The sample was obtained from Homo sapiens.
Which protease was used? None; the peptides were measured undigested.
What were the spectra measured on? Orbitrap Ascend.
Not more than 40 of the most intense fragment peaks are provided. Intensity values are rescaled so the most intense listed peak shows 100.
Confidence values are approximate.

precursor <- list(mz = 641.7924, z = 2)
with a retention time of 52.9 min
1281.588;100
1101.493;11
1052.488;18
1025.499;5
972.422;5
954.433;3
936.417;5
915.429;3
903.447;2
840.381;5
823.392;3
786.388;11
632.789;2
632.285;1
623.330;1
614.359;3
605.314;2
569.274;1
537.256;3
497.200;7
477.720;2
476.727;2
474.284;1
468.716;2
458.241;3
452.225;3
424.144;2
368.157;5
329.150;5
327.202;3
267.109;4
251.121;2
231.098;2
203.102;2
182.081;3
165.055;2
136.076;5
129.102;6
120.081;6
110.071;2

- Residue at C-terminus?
  Tyrosine [Y].

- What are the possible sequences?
  TEHEPTKMFY (very high)

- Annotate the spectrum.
  182.081 y1+
329.150 y2+
786.388 y6+
915.429 y7+
1052.488 y8+
231.098 b2+
368.157 b3+
497.200 b4+
823.392 b7+
954.433 b8+
477.720 b8++
1101.493 b9+
936.417 b8-H2O+
468.716 b8-H2O++
203.102 a2+
632.789 precursor-H2O++
327.202 int. PTK
458.241 int. PTKM
605.314 int. PTKMF
110.071 H immonium
120.081 F immonium
136.076 Y immonium

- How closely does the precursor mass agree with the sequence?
  A theoretical m/z of 641.7923 puts the error at +0.2 ppm.